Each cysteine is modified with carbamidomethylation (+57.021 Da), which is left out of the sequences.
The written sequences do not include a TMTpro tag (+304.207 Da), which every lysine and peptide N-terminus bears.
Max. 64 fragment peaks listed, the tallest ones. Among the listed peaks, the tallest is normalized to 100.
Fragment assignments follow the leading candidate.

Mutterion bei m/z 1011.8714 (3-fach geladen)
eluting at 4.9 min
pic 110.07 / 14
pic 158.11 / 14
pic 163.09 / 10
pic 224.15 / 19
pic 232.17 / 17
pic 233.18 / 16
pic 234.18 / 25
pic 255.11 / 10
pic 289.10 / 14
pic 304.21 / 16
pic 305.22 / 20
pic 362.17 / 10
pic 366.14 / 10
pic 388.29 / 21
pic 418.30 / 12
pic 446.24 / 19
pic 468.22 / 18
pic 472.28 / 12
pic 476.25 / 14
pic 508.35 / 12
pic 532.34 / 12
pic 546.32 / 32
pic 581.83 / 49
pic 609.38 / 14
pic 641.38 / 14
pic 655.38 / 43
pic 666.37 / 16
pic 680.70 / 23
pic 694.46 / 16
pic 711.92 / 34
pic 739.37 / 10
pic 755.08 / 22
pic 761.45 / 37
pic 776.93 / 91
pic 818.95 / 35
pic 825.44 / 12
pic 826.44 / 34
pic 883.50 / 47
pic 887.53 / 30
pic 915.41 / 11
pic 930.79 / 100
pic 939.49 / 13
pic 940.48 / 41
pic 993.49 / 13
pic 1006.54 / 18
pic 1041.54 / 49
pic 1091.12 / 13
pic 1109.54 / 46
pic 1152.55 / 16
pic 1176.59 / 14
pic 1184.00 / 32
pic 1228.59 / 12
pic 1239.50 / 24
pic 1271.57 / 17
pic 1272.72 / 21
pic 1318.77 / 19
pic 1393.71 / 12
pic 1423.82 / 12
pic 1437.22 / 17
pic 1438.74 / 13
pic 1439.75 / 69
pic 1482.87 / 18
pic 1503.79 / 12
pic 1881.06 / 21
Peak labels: 508.35 y2, 609.38 y3, 826.44 y5, 940.48 y7, 1041.54 y8, 546.32 b4++, 581.83 b5++, 655.38 b6++, 711.92 b7++, 761.45 b8++, 818.95 b9++, 883.50 b10++, 1152.55 y9-NH3, 289.10 internal GCA, 110.07 H immonium, 305.22 whole tag
Match: KHGCAFLVDEVQTGGGCTGK
Confidence in the match: 99%
Modifications: only the fixed ones | Error: -2.3 ppm | Explained intensity: 33% | Bonds covered: 12 of 19 | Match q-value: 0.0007

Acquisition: The origin of the sample is Homo sapiens. Digestion: trypsin. Fragmentation: HCD; instrument: Orbitrap Astral.